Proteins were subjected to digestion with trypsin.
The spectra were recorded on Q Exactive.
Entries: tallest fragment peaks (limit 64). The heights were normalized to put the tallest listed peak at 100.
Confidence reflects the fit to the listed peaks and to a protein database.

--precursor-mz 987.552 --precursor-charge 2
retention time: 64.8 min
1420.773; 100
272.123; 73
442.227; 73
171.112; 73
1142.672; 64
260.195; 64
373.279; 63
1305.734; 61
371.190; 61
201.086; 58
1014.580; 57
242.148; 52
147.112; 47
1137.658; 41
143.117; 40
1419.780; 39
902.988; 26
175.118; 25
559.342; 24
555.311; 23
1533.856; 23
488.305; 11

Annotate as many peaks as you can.
147.112	y1
260.195	y2
373.279	y3
488.305	y4
559.342	y5
1014.580	y9
1142.672	y10
1305.734	y11
1419.780	y12
171.112	b2
242.148	b3
371.190	b4
442.227	b5
555.311	b6
143.117	a2
201.086	int(AE)
272.123	int(AEA)

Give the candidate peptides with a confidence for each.
AVAEALNYKLENVADLLK (prob. 99%)